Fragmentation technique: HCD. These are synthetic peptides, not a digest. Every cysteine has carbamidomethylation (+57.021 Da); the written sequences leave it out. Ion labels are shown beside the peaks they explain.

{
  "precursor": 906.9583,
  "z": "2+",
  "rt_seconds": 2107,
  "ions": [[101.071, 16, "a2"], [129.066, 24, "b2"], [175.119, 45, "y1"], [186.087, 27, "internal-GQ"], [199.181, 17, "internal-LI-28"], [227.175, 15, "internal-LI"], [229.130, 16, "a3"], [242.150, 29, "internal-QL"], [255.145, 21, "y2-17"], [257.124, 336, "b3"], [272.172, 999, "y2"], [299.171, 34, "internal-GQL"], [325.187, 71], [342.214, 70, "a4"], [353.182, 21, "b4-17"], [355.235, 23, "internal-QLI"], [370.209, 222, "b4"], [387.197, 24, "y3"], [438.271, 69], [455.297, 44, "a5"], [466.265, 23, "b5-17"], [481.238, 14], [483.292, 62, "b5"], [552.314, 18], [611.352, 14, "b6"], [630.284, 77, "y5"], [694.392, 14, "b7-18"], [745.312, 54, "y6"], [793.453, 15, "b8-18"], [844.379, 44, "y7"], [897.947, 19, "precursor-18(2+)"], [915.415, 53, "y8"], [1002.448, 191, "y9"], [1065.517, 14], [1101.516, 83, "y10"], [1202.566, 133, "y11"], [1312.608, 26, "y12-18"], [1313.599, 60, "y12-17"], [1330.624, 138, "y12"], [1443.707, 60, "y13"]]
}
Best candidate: AGQLIQTVSAVDQDDPR, firm, 99%
Modifications: none | Molecular formula: C75H125N23O29 | Theoretical neutral mass: 1811.9014 Da | Bonds covered: 14 of 16 | Order not fixed by the main ion series: A1-G2, Q13-D14